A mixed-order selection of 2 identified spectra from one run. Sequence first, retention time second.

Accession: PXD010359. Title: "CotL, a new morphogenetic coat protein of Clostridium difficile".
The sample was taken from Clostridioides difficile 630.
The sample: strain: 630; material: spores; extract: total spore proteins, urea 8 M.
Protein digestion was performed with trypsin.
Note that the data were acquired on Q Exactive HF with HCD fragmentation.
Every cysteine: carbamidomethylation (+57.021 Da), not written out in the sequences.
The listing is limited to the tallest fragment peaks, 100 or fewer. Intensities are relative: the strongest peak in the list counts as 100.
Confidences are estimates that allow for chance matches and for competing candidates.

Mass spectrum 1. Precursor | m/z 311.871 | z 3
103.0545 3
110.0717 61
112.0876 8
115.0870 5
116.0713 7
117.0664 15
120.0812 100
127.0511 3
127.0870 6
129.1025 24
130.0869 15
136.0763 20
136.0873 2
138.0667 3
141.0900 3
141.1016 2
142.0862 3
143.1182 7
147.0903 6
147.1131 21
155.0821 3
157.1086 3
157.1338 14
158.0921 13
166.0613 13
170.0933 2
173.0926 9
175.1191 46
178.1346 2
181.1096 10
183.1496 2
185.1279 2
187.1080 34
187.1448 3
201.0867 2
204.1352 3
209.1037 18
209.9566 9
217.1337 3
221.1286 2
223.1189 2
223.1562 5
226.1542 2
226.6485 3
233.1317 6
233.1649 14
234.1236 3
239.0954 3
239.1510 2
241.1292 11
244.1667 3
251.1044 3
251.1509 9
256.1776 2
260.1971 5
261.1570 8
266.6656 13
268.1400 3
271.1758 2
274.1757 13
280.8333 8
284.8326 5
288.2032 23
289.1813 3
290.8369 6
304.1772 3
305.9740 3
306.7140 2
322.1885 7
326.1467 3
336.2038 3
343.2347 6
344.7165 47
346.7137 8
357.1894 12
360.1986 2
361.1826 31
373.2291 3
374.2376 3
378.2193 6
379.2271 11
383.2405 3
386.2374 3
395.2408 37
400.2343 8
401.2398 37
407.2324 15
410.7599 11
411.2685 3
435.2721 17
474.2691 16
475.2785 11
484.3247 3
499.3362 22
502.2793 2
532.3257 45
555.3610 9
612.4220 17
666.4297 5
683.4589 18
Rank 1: IHALVRPK
Posterior probability: 0.99
Also possible: none close
Ion assignments:
- imm(H), 110.0717
- imm(R-NH3), 112.0876
- y1-H2O, 129.1025
- y1-NH3, 130.0869
- y1, 147.1131
- a2, 223.1562
- y2-H2O, 226.1542
- y2, 244.1667
- b2, 251.1509
- y7 3+, 274.1757
- b3-H2O, 304.1772
- y5 2+, 306.7140
- b3, 322.1885
- y3-NH3, 383.2405
- y7 2+, 410.7599
- b4, 435.2721
- y4, 499.3362
- y5, 612.4220
- y6-NH3, 666.4297
- y6, 683.4589
RT (min): 26.0

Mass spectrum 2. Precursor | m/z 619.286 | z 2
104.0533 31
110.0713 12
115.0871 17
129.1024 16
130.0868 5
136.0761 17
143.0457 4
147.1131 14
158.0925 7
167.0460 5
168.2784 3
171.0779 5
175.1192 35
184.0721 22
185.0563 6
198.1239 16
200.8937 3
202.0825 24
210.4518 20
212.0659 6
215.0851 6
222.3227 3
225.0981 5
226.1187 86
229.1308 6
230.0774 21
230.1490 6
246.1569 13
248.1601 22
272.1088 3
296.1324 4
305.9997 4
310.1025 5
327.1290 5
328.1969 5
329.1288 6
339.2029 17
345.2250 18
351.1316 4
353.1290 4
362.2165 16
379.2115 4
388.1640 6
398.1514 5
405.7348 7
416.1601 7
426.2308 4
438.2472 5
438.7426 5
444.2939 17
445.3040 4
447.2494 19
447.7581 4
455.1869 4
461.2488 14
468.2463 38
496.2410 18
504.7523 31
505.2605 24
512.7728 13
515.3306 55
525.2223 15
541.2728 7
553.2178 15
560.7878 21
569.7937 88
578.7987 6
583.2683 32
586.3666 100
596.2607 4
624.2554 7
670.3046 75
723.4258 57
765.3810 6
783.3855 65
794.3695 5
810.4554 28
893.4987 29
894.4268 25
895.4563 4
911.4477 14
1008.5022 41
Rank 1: NDPQISN(deam)GYTK
Posterior probability: 0.99
Also possible: none close
Ion assignments:
- y1-H2O, 129.1024
- y1-NH3, 130.0868
- imm(Y), 136.0761
- y1, 147.1131
- a2, 202.0825
- b2-H2O, 212.0659
- b2, 230.0774
- y2-H2O, 230.1490
- y2, 248.1601
- b3-NH3, 310.1025
- b3, 327.1290
- int PQI, 339.2029
- b4, 455.1869
- y4, 468.2463
- y9-NH3 2+, 496.2410
- y9 2+, 504.7523
- y5, 583.2683
- y6, 670.3046
- y7-H2O, 765.3810
- y7, 783.3855
- y8-NH3, 894.4268
- y8, 911.4477
- y9, 1008.5022
RT (min): 26.6